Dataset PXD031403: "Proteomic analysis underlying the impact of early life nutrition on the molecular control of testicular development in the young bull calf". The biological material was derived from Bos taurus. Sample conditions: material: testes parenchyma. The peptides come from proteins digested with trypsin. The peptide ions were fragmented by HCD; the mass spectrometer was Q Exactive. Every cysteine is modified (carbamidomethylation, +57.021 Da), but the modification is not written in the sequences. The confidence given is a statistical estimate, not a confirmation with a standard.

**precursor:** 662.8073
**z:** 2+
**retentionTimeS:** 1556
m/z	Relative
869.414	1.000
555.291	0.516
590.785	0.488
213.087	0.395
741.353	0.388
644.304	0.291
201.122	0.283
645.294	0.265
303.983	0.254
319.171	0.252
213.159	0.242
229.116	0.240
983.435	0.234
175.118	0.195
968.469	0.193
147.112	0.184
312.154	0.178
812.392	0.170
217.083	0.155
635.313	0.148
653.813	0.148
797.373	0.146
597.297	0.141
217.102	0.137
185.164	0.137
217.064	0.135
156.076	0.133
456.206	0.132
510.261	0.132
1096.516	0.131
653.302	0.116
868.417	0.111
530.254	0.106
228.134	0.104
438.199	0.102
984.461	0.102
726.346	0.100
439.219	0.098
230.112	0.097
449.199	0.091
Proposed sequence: GSPDVGAGEPGPER
ID confidence: 99%
Close rivals: none in contention
Mods: none
Chemical formula: C54H85N17O22
Share of listed intensity explained: 43%
Bonds covered: 7 of 13
Protein: Dpy-19 like C-mannosyltransferase 1 (DPY19L1, F1N3H6)
Location: 29-42
Taxon: Bos taurus
Order not fixed by the main ion series: G1-S2, P3-D4, G8-E9, P10-E13
Peak labels: 869.414 = y(9) | 555.291 = y(5) | 590.785 = y(12)^2 | 741.353 = y(7) | 175.118 = y(1) | 968.469 = y(10) | 312.154 = int. PDV | 812.392 = y(8) | 653.813 = prec-H2O^2 | 456.206 = b(5) | 228.134 = int. VGA | 438.199 = b(5)-H2O